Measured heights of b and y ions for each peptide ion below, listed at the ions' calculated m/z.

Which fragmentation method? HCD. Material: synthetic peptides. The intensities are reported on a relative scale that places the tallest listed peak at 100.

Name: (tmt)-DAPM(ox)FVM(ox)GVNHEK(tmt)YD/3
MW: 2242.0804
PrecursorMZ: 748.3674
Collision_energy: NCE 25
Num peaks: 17
345.197 53 b1
416.234 37 b2
460.737 86 y5++
517.759 88 y6++
567.293 39 y7++
595.804 67 y8++
654.366 68 y3
660.322 56 b4
669.321 39 y9++
730.847 90 b11++
783.409 84 y4
795.368 58 b12++
807.391 46 b5
906.459 60 b6
920.468 86 y5
949.953 32 y14++
1034.510 100 y6

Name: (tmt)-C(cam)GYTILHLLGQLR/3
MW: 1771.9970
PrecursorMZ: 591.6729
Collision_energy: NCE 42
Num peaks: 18
175.119 27 y1
288.203 5 y2
390.201 11 b1
416.262 3 y3
418.759 9 y7++
447.222 19 b2
473.283 30 y4
537.784 9 b7++
586.367 73 y5
594.326 3 b8++
610.286 43 b3
699.451 72 y6
711.333 100 b4
824.417 59 b5
836.510 41 y7
937.501 39 b6
949.594 11 y8
1062.678 3 y9

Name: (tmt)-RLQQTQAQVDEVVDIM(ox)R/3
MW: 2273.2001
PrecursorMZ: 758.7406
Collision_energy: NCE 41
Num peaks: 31
175.119 60 y1
193.639 8 b1++
250.181 2 b2++
314.211 11 b3++
322.154 2 y2
378.240 13 b4++
386.271 16 b1
428.764 25 b5++
435.238 13 y3
492.793 100 b6++
499.355 14 b2
528.312 48 b7++
550.265 6 y4
592.341 70 b8++
627.414 16 b3
641.875 13 b9++
649.334 6 y5
699.389 73 b10++
748.402 4 y6
763.910 40 b11++
813.444 55 b12++
856.520 14 b5
862.978 2 b13++
877.445 2 y7
920.492 7 b14++
984.579 19 b6
992.472 4 y8
1055.616 19 b7
1183.674 11 b8
1397.770 6 b10
1526.812 4 b11

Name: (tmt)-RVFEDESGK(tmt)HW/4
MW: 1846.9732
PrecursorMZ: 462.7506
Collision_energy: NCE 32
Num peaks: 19
193.639 1 b1++
205.097 8 y1
316.708 1 b3++
342.156 9 y2
378.721 1 y4++
381.229 3 b4++
422.237 6 y5++
438.742 29 b5++
486.759 3 y6++
502.949 100 b9+++
544.272 5 y7++
546.780 4 b7++
548.635 37 b10+++
575.291 9 b8++
608.793 4 y8++
682.328 1 y9++
753.919 11 b9++
876.478 3 b5
1005.520 1 b6

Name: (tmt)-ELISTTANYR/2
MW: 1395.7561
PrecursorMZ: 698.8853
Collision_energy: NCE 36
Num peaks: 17
175.119 47 y1
338.182 14 y2
359.213 100 b1
452.225 6 y3
472.297 86 b2
523.262 11 y4
585.381 61 b3
624.310 11 y5
672.413 33 b4
725.358 14 y6
773.461 19 b5
812.390 53 y7
874.508 19 b6
925.474 33 y8
945.545 17 b7
1038.558 47 y9
1059.588 19 b8

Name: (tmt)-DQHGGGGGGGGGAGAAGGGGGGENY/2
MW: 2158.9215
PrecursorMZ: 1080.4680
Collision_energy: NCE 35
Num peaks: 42
182.081 7 y1
296.124 19 y2
345.197 49 b1
425.167 3 y3
473.256 32 b2
539.210 3 y5
562.258 41 b12++
596.231 7 y6
597.776 35 b13++
610.315 66 b3
626.287 100 b14++
653.253 12 y7
661.805 71 b15++
667.336 28 b4
697.324 37 b16++
710.274 9 y8
724.358 21 b5
725.835 17 b17++
754.345 15 b18++
767.295 18 y9
781.379 19 b6
782.856 16 b19++
811.367 15 b20++
838.401 20 b7
839.878 14 b21++
868.388 14 b22++
895.422 18 b8
909.370 3 y11
932.910 17 b23++
952.443 21 b9
966.391 6 y12
989.931 14 b24++
1009.465 20 b10
1123.508 26 b12
1151.471 2 y15
1194.545 32 b13
1251.566 33 b14
1322.604 45 b15
1393.641 29 b16
1450.662 11 b17
1507.684 8 b18
1564.705 6 b19

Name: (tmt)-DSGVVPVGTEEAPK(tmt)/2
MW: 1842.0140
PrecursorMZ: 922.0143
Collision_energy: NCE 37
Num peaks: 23
345.197 19 b1
376.276 16 y1
432.229 9 b2
473.328 99 y2
489.251 41 b3
544.366 23 y3
578.824 2 y9++
588.319 100 b4
673.408 9 y4
687.387 68 b5
784.440 5 b6
802.451 5 y5
883.509 7 b7
903.498 3 y6
940.530 2 b8
960.520 11 y7
1041.578 1 b9
1059.588 2 y8
1156.641 25 y9
1170.620 2 b10
1255.710 3 y10
1299.663 4 b11
1370.700 3 b12

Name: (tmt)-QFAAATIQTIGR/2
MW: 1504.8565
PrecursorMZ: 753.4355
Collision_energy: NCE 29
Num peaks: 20
175.119 25 y1
232.140 7 y2
358.229 100 b1
446.272 11 y4
505.297 48 b2
574.331 4 y5
576.334 41 b3
647.371 33 b4
687.415 7 y6
718.409 26 b5
788.462 26 y7
819.456 24 b6
859.500 34 y8
930.537 43 y9
932.540 29 b7
1001.574 55 y10
1060.599 20 b8
1148.642 94 y11
1161.646 22 b9
1331.752 15 b11